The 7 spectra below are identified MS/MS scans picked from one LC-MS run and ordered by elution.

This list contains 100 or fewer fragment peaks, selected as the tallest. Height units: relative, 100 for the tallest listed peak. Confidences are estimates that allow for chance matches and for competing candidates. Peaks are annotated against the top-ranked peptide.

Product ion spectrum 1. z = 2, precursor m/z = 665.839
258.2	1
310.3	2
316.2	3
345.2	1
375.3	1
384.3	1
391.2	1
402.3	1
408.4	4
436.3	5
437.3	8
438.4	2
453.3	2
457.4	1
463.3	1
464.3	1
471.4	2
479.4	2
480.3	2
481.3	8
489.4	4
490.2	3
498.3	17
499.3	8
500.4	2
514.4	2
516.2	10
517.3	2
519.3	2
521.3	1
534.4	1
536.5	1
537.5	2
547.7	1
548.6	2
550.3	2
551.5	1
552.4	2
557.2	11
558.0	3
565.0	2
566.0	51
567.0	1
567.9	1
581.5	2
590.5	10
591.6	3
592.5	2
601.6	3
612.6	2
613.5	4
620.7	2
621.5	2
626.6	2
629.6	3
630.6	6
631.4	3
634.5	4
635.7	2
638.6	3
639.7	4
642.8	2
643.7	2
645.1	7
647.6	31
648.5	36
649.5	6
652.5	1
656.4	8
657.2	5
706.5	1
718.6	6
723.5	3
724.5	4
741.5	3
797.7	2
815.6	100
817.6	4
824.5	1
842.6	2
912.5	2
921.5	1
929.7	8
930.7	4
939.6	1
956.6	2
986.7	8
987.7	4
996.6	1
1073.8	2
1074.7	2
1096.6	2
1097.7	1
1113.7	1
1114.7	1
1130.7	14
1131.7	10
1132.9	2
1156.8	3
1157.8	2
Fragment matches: 408.4 = y(8)(2+), 489.4 = y(4), 498.3 = b(6)-H2O, 516.2 = b(6), 517.3 = b(6) 13C, 557.2 = y(12)-H2O(2+), 566.0 = y(12)(2+), 590.5 = y(5), 591.6 = y(5) 13C, 613.5 = b(7), 718.6 = y(7), 723.5 = b(9)-H2O, 724.5 = b(9)-NH3, 741.5 = b(9), 815.6 = y(8), 929.7 = y(9), 930.7 = y(9) 13C, 986.7 = y(10), 987.7 = y(10) 13C, 1073.8 = y(11), 1130.7 = y(12), 1131.7 = y(12) 13C, 1156.8 = b(13), 1157.8 = b(13) 13C
Candidates: {"TVGSGNPGATNTVR": 0.99}
Residues whose order the peaks leave open: T1-V2, G8-A9, N11-V13

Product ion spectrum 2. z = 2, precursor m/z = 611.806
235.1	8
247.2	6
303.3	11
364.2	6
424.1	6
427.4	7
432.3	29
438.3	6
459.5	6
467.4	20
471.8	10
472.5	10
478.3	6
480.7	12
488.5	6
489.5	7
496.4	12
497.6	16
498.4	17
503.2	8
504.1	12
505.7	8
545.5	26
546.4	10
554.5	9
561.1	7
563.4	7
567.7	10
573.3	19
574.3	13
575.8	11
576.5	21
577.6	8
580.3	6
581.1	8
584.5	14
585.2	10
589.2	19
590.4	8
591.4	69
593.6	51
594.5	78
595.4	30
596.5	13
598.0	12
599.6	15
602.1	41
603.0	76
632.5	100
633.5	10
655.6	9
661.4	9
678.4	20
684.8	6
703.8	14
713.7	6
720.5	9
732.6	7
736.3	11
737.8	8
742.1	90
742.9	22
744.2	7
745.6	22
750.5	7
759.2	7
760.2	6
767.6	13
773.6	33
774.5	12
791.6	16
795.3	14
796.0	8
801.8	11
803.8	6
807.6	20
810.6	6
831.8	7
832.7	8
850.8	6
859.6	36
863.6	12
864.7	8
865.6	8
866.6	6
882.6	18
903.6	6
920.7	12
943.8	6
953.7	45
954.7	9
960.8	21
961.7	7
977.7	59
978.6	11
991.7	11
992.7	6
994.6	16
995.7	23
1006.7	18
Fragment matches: 235.1 = a(2), 303.3 = y(2), 364.2 = b(3), 432.3 = y(3), 478.3 = b(4), 545.5 = y(4), 546.4 = y(4) 13C, 554.5 = y(9)(2+), 563.4 = a(5), 573.3 = b(5)-H2O, 591.4 = b(5), 603.0 = precursor-H2O(2+), 632.5 = y(5), 633.5 = y(5) 13C, 661.4 = b(6)-NH3, 678.4 = b(6), 745.6 = y(6), 791.6 = b(7), 859.6 = y(7), 903.6 = b(8)-NH3, 960.8 = y(8), 961.7 = y(8) 13C
Candidates: {"DFTNLSLEQR": 0.99}
Residues whose order the peaks leave open: Q9-R10

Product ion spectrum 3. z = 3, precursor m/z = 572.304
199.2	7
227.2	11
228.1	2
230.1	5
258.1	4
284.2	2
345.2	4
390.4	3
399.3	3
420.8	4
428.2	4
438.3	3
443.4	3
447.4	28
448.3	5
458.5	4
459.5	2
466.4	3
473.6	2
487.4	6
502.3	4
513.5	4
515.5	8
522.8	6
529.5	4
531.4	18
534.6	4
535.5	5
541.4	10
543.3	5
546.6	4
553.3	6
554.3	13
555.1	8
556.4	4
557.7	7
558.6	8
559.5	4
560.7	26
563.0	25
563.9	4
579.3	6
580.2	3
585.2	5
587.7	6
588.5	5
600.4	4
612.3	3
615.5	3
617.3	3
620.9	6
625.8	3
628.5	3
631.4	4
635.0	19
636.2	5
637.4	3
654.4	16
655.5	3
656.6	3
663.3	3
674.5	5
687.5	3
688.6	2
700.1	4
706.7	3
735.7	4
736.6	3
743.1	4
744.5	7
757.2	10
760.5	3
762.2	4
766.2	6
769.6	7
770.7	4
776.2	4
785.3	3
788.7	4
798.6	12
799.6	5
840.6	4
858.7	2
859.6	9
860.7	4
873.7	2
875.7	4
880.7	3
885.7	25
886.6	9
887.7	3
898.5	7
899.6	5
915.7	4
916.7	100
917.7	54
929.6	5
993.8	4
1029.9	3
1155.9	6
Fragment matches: 390.4 = y(4), 428.2 = b(4), 438.3 = y(9)(2+), 447.4 = y(5), 448.3 = y(5) 13C, 531.4 = y(11)(2+), 541.4 = b(5), 635.0 = b(12)(2+), 654.4 = b(6), 655.5 = b(6) 13C, 674.5 = y(7), 757.2 = y(15)-H2O(2+), 769.6 = b(7), 770.7 = b(7) 13C, 840.6 = b(8)
Candidates: {"LANEIIDASNNIGGSVK": 0.99}
Residues whose order the peaks leave open: L1-E4, S9-N10, N11-I12, G14-K17

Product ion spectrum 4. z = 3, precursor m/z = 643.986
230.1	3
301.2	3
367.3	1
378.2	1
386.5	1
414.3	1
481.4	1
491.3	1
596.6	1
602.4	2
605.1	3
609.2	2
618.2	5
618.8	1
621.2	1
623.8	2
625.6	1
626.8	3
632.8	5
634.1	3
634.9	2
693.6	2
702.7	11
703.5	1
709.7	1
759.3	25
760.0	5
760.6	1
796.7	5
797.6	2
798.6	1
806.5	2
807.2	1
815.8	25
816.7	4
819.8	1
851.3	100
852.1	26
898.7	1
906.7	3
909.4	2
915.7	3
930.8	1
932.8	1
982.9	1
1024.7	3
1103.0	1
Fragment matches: 230.1 = b(2), 301.2 = b(3), 602.4 = y(10)(2+), 702.7 = y(12)(2+), 759.3 = y(13)(2+), 815.8 = y(14)(2+), 851.3 = y(15)(2+)
Candidates: {"TQALLEASTDEFKEYGK": 0.99}
Residues whose order the peaks leave open: T1-Q2, E6-A7, S8-K17

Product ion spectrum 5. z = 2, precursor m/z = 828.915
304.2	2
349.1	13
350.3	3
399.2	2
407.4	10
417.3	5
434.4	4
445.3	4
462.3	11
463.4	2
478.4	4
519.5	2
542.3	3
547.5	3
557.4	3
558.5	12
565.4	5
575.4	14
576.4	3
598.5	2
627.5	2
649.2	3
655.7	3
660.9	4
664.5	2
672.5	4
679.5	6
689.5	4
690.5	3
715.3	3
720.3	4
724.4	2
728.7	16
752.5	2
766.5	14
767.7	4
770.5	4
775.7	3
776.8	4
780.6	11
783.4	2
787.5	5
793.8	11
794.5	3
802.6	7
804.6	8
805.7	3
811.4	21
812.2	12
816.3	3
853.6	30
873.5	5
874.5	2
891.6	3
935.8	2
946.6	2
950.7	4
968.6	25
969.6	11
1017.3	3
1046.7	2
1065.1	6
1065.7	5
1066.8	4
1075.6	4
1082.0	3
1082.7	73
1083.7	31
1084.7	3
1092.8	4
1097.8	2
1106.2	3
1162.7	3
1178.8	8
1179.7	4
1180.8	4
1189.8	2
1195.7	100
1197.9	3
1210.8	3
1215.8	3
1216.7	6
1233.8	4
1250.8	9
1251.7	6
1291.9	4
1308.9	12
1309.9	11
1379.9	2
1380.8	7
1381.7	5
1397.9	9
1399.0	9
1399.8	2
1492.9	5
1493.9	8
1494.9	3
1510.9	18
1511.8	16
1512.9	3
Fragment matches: 349.1 = b(3), 350.3 = b(3) 13C, 407.4 = y(3), 434.4 = a(4), 445.3 = b(4)-NH3, 462.3 = b(4), 463.4 = b(4) 13C, 478.4 = y(4), 557.4 = b(5)-H2O, 558.5 = b(5)-NH3, 565.4 = y(5), 575.4 = b(5), 576.4 = b(5) 13C, 672.5 = b(6)-NH3, 679.5 = y(6), 689.5 = b(6), 728.7 = y(13)(2+), 766.5 = y(7), 767.7 = y(7) 13C, 787.5 = b(7)-NH3, 804.6 = b(7), 805.7 = b(7) 13C, 853.6 = y(8), 873.5 = b(8)-H2O, 891.6 = b(8), 968.6 = y(9), 969.6 = y(9) 13C, 1075.6 = b(10)-NH3, 1082.7 = y(10), 1083.7 = y(10) 13C, 1092.8 = b(10), 1162.7 = b(11)-NH3, 1178.8 = y(11)-NH3, 1195.7 = y(11), 1250.8 = b(12), 1251.7 = b(12) 13C, 1308.9 = y(12), 1309.9 = y(12) 13C, 1397.9 = b(13), 1399.0 = b(13) 13C, 1492.9 = b(14)-H2O, 1493.9 = b(14)-NH3, 1494.9 = b(14)-NH3 13C, 1510.9 = b(14), 1511.8 = b(14) 13C
Candidates: {"SNFILNDSSNSAFIK": 0.99}
Residues whose order the peaks leave open: S1-N2

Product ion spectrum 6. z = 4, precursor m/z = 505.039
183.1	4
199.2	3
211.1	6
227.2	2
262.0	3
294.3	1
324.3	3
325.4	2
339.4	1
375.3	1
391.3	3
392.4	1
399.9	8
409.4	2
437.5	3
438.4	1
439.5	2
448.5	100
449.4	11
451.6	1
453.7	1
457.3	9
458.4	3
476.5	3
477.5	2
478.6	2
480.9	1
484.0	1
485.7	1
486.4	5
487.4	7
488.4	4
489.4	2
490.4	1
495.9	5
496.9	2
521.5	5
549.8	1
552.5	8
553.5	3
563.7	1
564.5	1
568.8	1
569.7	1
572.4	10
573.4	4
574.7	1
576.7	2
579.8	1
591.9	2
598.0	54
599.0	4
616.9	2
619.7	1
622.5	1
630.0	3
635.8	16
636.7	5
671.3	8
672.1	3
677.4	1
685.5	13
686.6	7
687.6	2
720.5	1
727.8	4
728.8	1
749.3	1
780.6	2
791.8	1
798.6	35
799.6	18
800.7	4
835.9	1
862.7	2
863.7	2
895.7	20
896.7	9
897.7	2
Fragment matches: 199.2 = a(2), 521.5 = y(9)(2+), 598.0 = y(16)(3+), 635.8 = y(17)(3+), 895.7 = y(16)(2+)
Candidates: {"IISHILGLEIHDLSTIDK": 0.99}
Residues whose order the peaks leave open: S3-E9, I10-K18

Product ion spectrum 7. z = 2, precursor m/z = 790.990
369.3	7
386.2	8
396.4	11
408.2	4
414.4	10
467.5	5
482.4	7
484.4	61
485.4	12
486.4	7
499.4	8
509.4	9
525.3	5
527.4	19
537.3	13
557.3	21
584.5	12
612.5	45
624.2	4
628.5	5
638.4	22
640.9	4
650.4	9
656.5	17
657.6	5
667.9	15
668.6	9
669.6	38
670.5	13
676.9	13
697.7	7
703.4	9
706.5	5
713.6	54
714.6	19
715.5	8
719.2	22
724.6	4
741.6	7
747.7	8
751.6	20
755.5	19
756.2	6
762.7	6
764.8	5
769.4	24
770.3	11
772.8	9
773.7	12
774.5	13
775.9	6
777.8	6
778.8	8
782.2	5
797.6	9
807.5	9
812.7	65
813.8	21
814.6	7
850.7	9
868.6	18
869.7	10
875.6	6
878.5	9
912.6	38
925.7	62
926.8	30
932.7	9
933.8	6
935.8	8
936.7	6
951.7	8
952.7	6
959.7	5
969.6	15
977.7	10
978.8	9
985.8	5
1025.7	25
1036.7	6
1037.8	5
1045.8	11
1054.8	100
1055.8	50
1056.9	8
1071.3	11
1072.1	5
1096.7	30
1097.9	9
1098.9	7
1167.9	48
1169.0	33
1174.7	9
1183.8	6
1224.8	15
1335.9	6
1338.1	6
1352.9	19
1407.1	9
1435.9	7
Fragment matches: 369.3 = y(3)-H2O, 396.4 = b(5)-H2O, 414.4 = b(5), 467.5 = y(4)-NH3, 484.4 = y(4), 485.4 = y(4) 13C, 499.4 = a(6), 509.4 = b(6)-H2O, 527.4 = b(6), 584.5 = y(10)(2+), 612.5 = y(5), 628.5 = a(7), 638.4 = b(7)-H2O, 656.5 = b(7), 657.6 = b(7) 13C, 669.6 = y(12)(2+), 713.6 = y(6), 714.6 = y(6) 13C, 719.2 = y(13)(2+), 741.6 = a(8), 747.7 = y(14)(2+), 751.6 = b(8)-H2O, 769.4 = b(8), 770.3 = b(8) 13C, 782.2 = precursor-H2O(2+), 812.7 = y(7), 813.8 = y(7) 13C, 850.7 = b(9)-H2O, 868.6 = b(9), 869.7 = b(9) 13C, 925.7 = y(8), 926.8 = y(8) 13C, 951.7 = b(10)-H2O, 952.7 = b(10)-H2O 13C, 969.6 = b(10), 1036.7 = y(9)-H2O, 1054.8 = y(9), 1055.8 = y(9) 13C, 1167.9 = y(10), 1169.0 = y(10) 13C, 1338.1 = y(12), 1407.1 = b(14)
Candidates: {"SGVGLIEIVTKPVLR": 0.99}
Residues whose order the peaks leave open: G4-L5, P12-L14

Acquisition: Organisms in this study: Mycoplasmoides genitalium G37 and Mycoplasma mycoides subsp. capri str. GM12. Proteins were subjected to digestion with trypsin. Mass spectrometer: LTQ Orbitrap Velos Pro. Fragment m/z values are accurate only to about 0.5.